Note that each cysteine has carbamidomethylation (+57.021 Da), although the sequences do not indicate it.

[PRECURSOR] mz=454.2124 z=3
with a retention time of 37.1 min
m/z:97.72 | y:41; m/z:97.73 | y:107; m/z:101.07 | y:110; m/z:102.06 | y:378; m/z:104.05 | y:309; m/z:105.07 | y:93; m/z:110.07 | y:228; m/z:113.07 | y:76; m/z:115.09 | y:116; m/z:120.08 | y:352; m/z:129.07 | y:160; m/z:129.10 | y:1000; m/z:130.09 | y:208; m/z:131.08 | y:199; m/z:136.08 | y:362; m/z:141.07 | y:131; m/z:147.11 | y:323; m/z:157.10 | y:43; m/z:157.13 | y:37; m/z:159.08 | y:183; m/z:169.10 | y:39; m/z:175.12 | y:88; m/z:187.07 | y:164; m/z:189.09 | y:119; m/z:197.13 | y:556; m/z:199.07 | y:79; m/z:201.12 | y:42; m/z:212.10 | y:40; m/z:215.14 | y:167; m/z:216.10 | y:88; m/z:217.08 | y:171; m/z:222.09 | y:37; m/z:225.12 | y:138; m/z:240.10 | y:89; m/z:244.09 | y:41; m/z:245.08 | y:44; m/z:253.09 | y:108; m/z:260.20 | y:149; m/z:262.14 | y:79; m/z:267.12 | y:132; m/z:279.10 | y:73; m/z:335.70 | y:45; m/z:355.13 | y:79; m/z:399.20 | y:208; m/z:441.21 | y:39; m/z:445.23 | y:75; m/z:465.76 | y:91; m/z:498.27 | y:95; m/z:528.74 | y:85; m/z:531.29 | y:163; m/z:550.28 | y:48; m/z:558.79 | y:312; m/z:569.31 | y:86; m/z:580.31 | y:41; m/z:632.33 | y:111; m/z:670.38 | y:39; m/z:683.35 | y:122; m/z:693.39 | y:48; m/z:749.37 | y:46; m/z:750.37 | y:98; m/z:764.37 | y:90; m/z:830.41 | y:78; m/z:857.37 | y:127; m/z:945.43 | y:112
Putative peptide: ASEQDFNAVHDK
Certainty: 0.99
Runners-up: n/a
Modifications: none; Calculated mass: 1359.6055 Da; Precursor mass error: +7.2 ppm; Intensity explained: 44%; Backbone bonds with an ion: 9 of 11; Source protein: Lysine--tRNA ligase (NEMVEDRAFT_v1g228574, A7RR97); Position in protein: 136-147; Measured neutral mass: 1359.615 Da
Fragment annotation: imm Q 101.07 | imm E 102.06 | imm H 110.07 | imm F 120.08 | y1-18 129.10 | y1-17 130.09 | a2 131.08 | b2-18 141.07 | y1 147.11 | b2 159.08 | y2 262.14 | y3 399.20 | y4 498.27 | y9-17^2 528.74 | y5 569.31 | y6 683.35 | y7 830.41 | y8 945.43

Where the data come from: The sample material stems from Nematostella vectensis. Sample details: material: whole polyps (3 females pooled); strain: North Carolina population; treatment: control (20 °C, normal conditions). Digestion: trypsin. Note that the data were acquired on Q Exactive with HCD fragmentation.